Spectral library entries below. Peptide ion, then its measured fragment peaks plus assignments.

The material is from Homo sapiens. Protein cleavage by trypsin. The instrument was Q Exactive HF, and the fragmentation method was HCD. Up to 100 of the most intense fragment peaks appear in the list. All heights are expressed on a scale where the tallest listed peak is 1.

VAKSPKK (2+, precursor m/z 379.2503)
55.055 (I=0.030)
70.066 (I=0.031) immonium P
72.082 (I=1.000) immonium V
84.082 (I=0.224) immonium K-NH3
84.087 (I=0.011)
98.417 (I=0.011)
98.424 (I=0.012)
100.088 (I=0.013)
100.113 (I=0.015)
101.108 (I=0.023) immonium K
115.087 (I=0.195)
120.081 (I=0.012)
127.087 (I=0.012)
129.103 (I=0.608) y1-H2O
130.087 (I=0.138) y1-NH3
131.082 (I=0.014)
140.108 (I=0.014)
143.082 (I=0.163)
143.118 (I=0.361) a2
145.098 (I=0.016)
147.113 (I=0.280) y1
157.098 (I=0.019) internal SP-CO
158.093 (I=0.032)
169.098 (I=0.025)
171.113 (I=0.222) b2
171.130 (I=0.011)
173.093 (I=0.027)
175.120 (I=0.141)
185.093 (I=0.022) internal SP
200.140 (I=0.090) internal AK
204.070 (I=0.029)
214.119 (I=0.041)
216.983 (I=0.011)
217.008 (I=0.010)
222.154 (I=0.015)
226.156 (I=0.256) internal PK
226.180 (I=0.011)
244.131 (I=0.012)
244.167 (I=0.020)
257.199 (I=0.021) y2-H2O
270.147 (I=0.013)
272.678 (I=0.015)
275.209 (I=0.058) y2
276.681 (I=0.016)
277.178 (I=0.011)
285.192 (I=0.043) y5-H2O(2+)
285.685 (I=0.051) y5-NH3(2+)
287.159 (I=0.038)
294.198 (I=0.148) y5(2+)
295.179 (I=0.022) internal KSP-H2O
296.174 (I=0.011)
297.157 (I=0.013)
297.195 (I=0.051) b6-H2O(2+)
299.213 (I=0.026)
303.254 (I=0.024)
306.199 (I=0.010) b6(2+)
313.188 (I=0.093) internal KSP
314.183 (I=0.524)
320.711 (I=0.040) y6-H2O(2+)
329.717 (I=0.198) y6(2+)
334.711 (I=0.021)
337.119 (I=0.011)
343.210 (I=0.010)
343.714 (I=0.038)
350.226 (I=0.011)
354.252 (I=0.036) y3-H2O
368.232 (I=0.015) b4-H2O
370.247 (I=0.066) precursor-H2O(2+)
370.742 (I=0.033) precursor-NH3(2+)
372.262 (I=0.169) y3
386.240 (I=0.066) b4
441.284 (I=0.077) y4-H2O
443.299 (I=0.116)
459.294 (I=0.201) y4
483.298 (I=0.010) b5
512.325 (I=0.024)
530.331 (I=0.011)
544.346 (I=0.033)
569.380 (I=0.038) y5-H2O
587.389 (I=0.185) y5
597.379 (I=0.013)
615.385 (I=0.054)
629.407 (I=0.024)
640.420 (I=0.013) y6-H2O
658.426 (I=0.144) y6
Reliability: near certain, 99%

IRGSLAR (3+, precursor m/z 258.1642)
60.045 (I=0.035) immonium S
60.057 (I=0.290)
69.071 (I=0.045)
70.066 (I=0.234)
72.082 (I=0.090)
81.468 (I=0.018)
84.082 (I=0.051)
86.097 (I=1.000) immonium L/I
101.072 (I=0.022)
112.088 (I=0.043) immonium R-NH3
113.072 (I=0.012)
114.056 (I=0.016)
114.067 (I=0.036)
114.092 (I=0.042)
115.087 (I=0.031)
116.071 (I=0.029)
128.108 (I=0.043)
129.066 (I=0.010)
129.103 (I=0.025)
140.107 (I=0.047)
154.159 (I=0.011)
157.109 (I=0.014) y1-H2O
157.134 (I=0.014)
158.093 (I=0.062) y1-NH3
173.129 (I=0.020)
175.119 (I=0.234) y1
178.624 (I=0.060)
180.124 (I=0.011) y3(2+)
184.625 (I=0.020)
185.102 (I=0.012)
185.118 (I=0.011)
186.125 (I=0.017)
187.108 (I=0.017)
192.622 (I=0.021)
193.630 (I=0.102)
193.648 (I=0.011)
199.181 (I=0.097)
207.134 (I=0.022)
211.108 (I=0.025)
211.144 (I=0.016)
218.502 (I=0.011)
227.176 (I=0.026)
227.663 (I=0.013)
229.128 (I=0.048) y2-NH3
231.157 (I=0.044)
240.158 (I=0.016)
241.168 (I=0.053)
241.666 (I=0.023)
242.126 (I=0.012)
242.498 (I=0.041)
246.157 (I=0.589) y2
246.179 (I=0.012)
250.172 (I=0.098)
253.166 (I=0.078) b2-NH3
256.142 (I=0.014)
270.192 (I=0.042) b2
273.167 (I=0.033)
274.187 (I=0.019)
283.152 (I=0.011)
288.203 (I=0.020)
299.219 (I=0.012) a3
300.178 (I=0.020)
303.268 (I=0.012)
307.704 (I=0.015)
321.196 (I=0.038) y6-H2O(2+)
321.690 (I=0.033) y6-NH3(2+)
327.213 (I=0.018) b3
330.202 (I=0.244) y6(2+)
359.240 (I=0.087) y3
368.240 (I=0.014)
369.225 (I=0.013)
377.240 (I=0.020)
384.236 (I=0.021)
386.253 (I=0.148) a4
387.268 (I=0.038)
396.236 (I=0.053) b4-H2O
402.247 (I=0.014)
403.231 (I=0.013)
414.247 (I=0.196) b4
446.272 (I=0.010) y4
485.284 (I=0.016) y5-H2O
503.294 (I=0.021) y5
Reliability: near certain, 99%

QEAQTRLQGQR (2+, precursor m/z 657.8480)
101.072 (I=0.069) a1
108.710 (I=0.022)
112.088 (I=0.082) immonium R-NH3
116.071 (I=0.023)
157.110 (I=0.029) y1-H2O
158.093 (I=0.049) y1-NH3
164.404 (I=0.029)
164.454 (I=0.070)
164.471 (I=0.054)
164.518 (I=0.028)
164.579 (I=0.047)
164.596 (I=0.040)
164.672 (I=0.025)
175.120 (I=0.394) y1
186.087 (I=0.021) internal QG
195.077 (I=0.022)
200.105 (I=0.034) internal AQ
212.103 (I=0.032)
213.087 (I=0.036)
216.795 (I=0.068)
230.114 (I=0.090) a2
240.098 (I=0.036) b2-H2O
241.082 (I=0.063) b2-NH3
258.110 (I=0.105) b2
303.233 (I=0.099)
303.273 (I=0.045)
311.137 (I=0.028) b3-H2O
312.121 (I=0.032) b3-NH3
329.146 (I=0.096) b3
330.216 (I=0.027)
343.173 (I=0.034) y3-NH3
360.200 (I=0.081) y3
369.227 (I=0.207)
392.273 (I=0.020)
416.459 (I=0.023)
420.569 (I=0.021)
437.258 (I=0.047)
472.329 (I=0.033)
476.765 (I=0.026)
488.261 (I=0.078) y4
493.782 (I=0.030) y8(2+)
511.792 (I=0.027)
521.280 (I=0.026)
529.299 (I=0.539) y9(2+)
535.268 (I=0.056)
561.794 (I=0.028) b10-H2O(2+)
588.967 (I=0.028)
601.342 (I=0.115) y5
618.828 (I=0.082)
627.328 (I=0.034)
628.330 (I=0.049)
631.322 (I=0.030)
631.811 (I=0.036)
635.841 (I=0.069)
637.334 (I=0.026)
639.833 (I=0.050)
640.330 (I=0.425)
644.987 (I=0.025)
645.308 (I=0.023)
648.846 (I=0.734) precursor-H2O(2+)
649.341 (I=1.000) precursor-NH3(2+)
651.321 (I=0.042)
714.354 (I=0.034) b6
740.416 (I=0.067) y6-NH3
791.865 (I=0.030)
792.365 (I=0.048)
800.867 (I=0.035)
827.448 (I=0.031) b7
841.466 (I=0.129) y7-NH3
938.472 (I=0.040) b8-NH3
953.498 (I=0.026)
955.493 (I=0.058) b8
969.521 (I=0.070) y8-NH3
995.516 (I=0.029)
997.543 (I=0.048)
1012.529 (I=0.030) b9
1040.562 (I=0.151) y9-NH3
1112.590 (I=0.078) a10
1140.581 (I=0.163) b10
1158.595 (I=0.060)
1169.609 (I=0.039) y10-NH3
Reliability: near certain, 99%

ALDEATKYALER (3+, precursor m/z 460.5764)
101.072 (I=0.022)
102.056 (I=0.045) immonium E
110.072 (I=0.040)
116.072 (I=0.023)
120.081 (I=0.038)
123.671 (I=0.018)
127.639 (I=0.016)
129.092 (I=0.012)
129.103 (I=0.348)
130.097 (I=0.037)
133.086 (I=0.104)
136.076 (I=0.116) immonium Y
140.107 (I=0.155)
145.097 (I=0.019) internal AT-CO
147.113 (I=0.027)
155.082 (I=0.033) internal AT-H2O
157.122 (I=0.011)
157.134 (I=1.000) a2
158.092 (I=0.027) y1-NH3
164.644 (I=0.022)
172.544 (I=0.017)
173.093 (I=0.159) internal AT
175.120 (I=0.256) y1
177.113 (I=0.024)
181.061 (I=0.017)
183.113 (I=0.020)
185.129 (I=0.186) b2
195.900 (I=0.017)
199.072 (I=0.033)
201.088 (I=0.065) internal EA
201.124 (I=0.030) internal LD-CO
205.079 (I=0.020)
207.113 (I=0.037) internal YA-CO
212.140 (I=0.037) internal TK-H2O
214.640 (I=0.020)
215.139 (I=0.018)
215.218 (I=0.020)
216.823 (I=0.052)
217.083 (I=0.151) internal DE-CO
229.118 (I=0.060) internal LD
230.151 (I=0.122) internal TK
235.108 (I=0.026) internal YA
237.135 (I=0.020)
245.077 (I=0.324) internal DE
249.160 (I=0.032)
255.145 (I=0.091)
283.178 (I=0.080) internal ATK-H2O
287.136 (I=0.020) y2-NH3
298.102 (I=0.019) internal DEA-H2O
300.157 (I=0.035) b3
301.190 (I=0.020) internal ATK
303.254 (I=0.077)
304.162 (I=0.053) y2
305.162 (I=0.019)
315.172 (I=0.019)
316.115 (I=0.162) internal DEA
322.188 (I=0.054)
329.193 (I=0.024)
358.160 (I=0.023) internal LDE
381.718 (I=0.018)
382.208 (I=0.018)
390.226 (I=0.079) y6(2+)
399.153 (I=0.023)
414.272 (I=0.107)
417.165 (I=0.083) internal DEAT
417.246 (I=0.126) y3
440.750 (I=0.069) y7(2+)
442.278 (I=0.021)
446.273 (I=0.029)
464.246 (I=0.022)
467.266 (I=0.021) y8-H2O(2+)
476.268 (I=0.179) y8(2+)
488.284 (I=0.268) y4
529.346 (I=0.064)
531.785 (I=0.153) y9-H2O(2+)
540.789 (I=0.184) y9(2+)
546.280 (I=0.024)
548.320 (I=0.030)
557.273 (I=0.022)
558.795 (I=0.022)
561.340 (I=0.035)
575.275 (I=0.020)
589.301 (I=0.115) y10-H2O(2+)
589.794 (I=0.076) y10-NH3(2+)
598.298 (I=0.618) y10(2+)
606.306 (I=0.046)
634.317 (I=0.026) y5-NH3
645.359 (I=0.075)
651.348 (I=0.609) y5
654.843 (I=0.143) y11(2+)
660.385 (I=0.028)
687.419 (I=0.033)
708.325 (I=0.030)
719.410 (I=0.083)
762.408 (I=0.044)
779.446 (I=0.262) y6
808.420 (I=0.029)
819.439 (I=0.026)
880.493 (I=0.271) y7
951.527 (I=0.131) y8
Reliability: near certain, 99%

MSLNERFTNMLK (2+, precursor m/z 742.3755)
104.054 (I=0.439) immonium M
110.072 (I=0.154)
120.081 (I=0.220) immonium F
129.103 (I=1.000) y1-H2O
130.066 (I=0.077)
130.087 (I=0.557) y1-NH3
136.076 (I=0.240)
140.107 (I=0.909)
146.063 (I=0.066)
147.113 (I=0.819) y1
157.134 (I=0.323)
159.092 (I=0.090)
173.129 (I=0.123)
175.119 (I=0.390)
183.150 (I=0.080)
185.129 (I=0.222)
185.165 (I=0.122)
187.144 (I=0.091)
191.085 (I=0.114) a2
200.140 (I=0.090)
201.123 (I=0.108)
212.102 (I=0.086)
213.160 (I=0.151)
215.139 (I=0.135)
219.080 (I=0.197) b2
226.156 (I=0.089)
228.133 (I=0.065)
230.113 (I=0.107)
240.136 (I=0.080)
242.150 (I=0.142)
249.159 (I=0.084)
260.198 (I=0.329) y2
272.169 (I=0.121)
296.161 (I=0.072)
296.197 (I=0.109)
298.213 (I=0.124)
303.255 (I=0.258)
314.154 (I=0.076) b3-H2O
325.188 (I=0.116)
329.181 (I=0.081)
341.219 (I=0.161)
353.220 (I=0.065)
391.241 (I=0.134) y3
409.281 (I=0.072)
424.255 (I=0.347)
442.267 (I=0.290)
505.281 (I=0.069) y4
521.258 (I=0.082)
527.364 (I=0.088)
537.339 (I=0.163)
538.257 (I=0.070) b9-H2O(2+)
538.746 (I=0.073) b9-NH3(2+)
539.247 (I=0.089) b9-NH3(2+) isotope
547.257 (I=0.216) b9(2+)
547.767 (I=0.070)
566.269 (I=0.068)
574.781 (I=0.131)
612.781 (I=0.089) b10(2+)
614.871 (I=0.168)
633.337 (I=0.075) y10(2+)
634.342 (I=0.080)
656.353 (I=0.124)
676.855 (I=0.120) y11(2+)
677.344 (I=0.083)
688.429 (I=0.066)
701.380 (I=0.094)
702.369 (I=0.073)
704.433 (I=0.131)
719.400 (I=0.066)
732.908 (I=0.070)
733.376 (I=0.138) precursor-H2O(2+)
733.861 (I=0.186) precursor-NH3(2+)
890.422 (I=0.066)
892.447 (I=0.071)
909.493 (I=0.067) y7
911.307 (I=0.125)
962.465 (I=0.143)
966.089 (I=0.067)
979.477 (I=0.116) b8
1022.511 (I=0.070)
1024.386 (I=0.127)
1038.542 (I=0.086) y8
1043.626 (I=0.084)
1065.530 (I=0.105)
1075.517 (I=0.066) b9-H2O
1076.476 (I=0.068) b9-NH3
1088.532 (I=0.069)
1093.511 (I=0.665) b9
1111.567 (I=0.066)
1152.577 (I=0.144) y9
1170.495 (I=0.075)
1187.446 (I=0.156)
1196.559 (I=0.470) a10
1224.551 (I=0.647) b10
1265.659 (I=0.103) y10
1309.632 (I=0.387)
1337.644 (I=0.312) b11
1339.622 (I=0.104)
1352.698 (I=0.075) y11
1355.645 (I=0.083)
Reliability: near certain, 99%